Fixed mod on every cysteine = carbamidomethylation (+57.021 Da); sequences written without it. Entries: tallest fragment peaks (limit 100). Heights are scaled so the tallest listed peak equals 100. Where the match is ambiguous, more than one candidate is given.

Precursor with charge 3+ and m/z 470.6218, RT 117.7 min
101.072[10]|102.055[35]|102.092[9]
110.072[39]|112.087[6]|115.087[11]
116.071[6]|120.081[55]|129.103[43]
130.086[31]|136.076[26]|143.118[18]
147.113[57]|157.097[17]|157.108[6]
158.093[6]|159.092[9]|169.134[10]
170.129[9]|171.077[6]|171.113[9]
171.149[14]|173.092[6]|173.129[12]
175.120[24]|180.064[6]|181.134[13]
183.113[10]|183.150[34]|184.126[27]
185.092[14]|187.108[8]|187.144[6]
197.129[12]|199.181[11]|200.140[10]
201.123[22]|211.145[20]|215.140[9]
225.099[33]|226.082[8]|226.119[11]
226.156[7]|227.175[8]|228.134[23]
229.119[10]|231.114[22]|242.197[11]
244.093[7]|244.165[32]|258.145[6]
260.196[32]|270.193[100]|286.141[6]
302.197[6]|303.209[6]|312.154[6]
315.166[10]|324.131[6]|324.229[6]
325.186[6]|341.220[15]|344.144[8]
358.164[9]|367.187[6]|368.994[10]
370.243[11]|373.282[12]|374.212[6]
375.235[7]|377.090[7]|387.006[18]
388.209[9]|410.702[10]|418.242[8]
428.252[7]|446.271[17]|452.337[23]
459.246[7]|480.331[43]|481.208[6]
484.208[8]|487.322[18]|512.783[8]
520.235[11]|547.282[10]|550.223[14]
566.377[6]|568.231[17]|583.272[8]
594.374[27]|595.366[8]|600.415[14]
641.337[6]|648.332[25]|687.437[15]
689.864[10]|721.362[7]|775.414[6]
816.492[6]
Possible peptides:
1) RLPLNESLNLLK (firm, 99%)
Modifications: none; Elemental formula: C63H112N18O18; Calculated monoisotopic mass: 1408.8402 Da; Share of listed intensity explained: 41%; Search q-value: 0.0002; Protein: MICOS complex subunit MIC60-1 (immt-1, Q22505); Position in protein: 513-524; Species: Caenorhabditis elegans; Precursor neutral mass: 1408.844 Da
Matched peaks: Imm-E at 102.055; Imm-R-17 at 112.087; y1-18 at 129.103; y1-17 at 130.086; y1 at 147.113; b3-18^2+ at 175.120; b3^2+ at 184.126; y3^2+ at 187.144; a2 at 242.197; y4^2+ at 244.165; y2 at 260.196; b2 at 270.193; SLN internal at 315.166; LPL internal at 324.229; PLN internal at 325.186; LNL internal at 341.220; y3 at 373.282; SLNL internal at 428.252; a4 at 452.337; b4 at 480.331; y4 at 487.322; a5 at 566.377; b5 at 594.374; y5 at 600.415; y6 at 687.437; y7 at 816.492

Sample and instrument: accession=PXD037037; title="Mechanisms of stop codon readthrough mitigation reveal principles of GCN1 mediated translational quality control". Species in the dataset: Caenorhabditis elegans and Homo sapiens. Proteins were digested with trypsin. These are HCD spectra acquired on Q Exactive HF.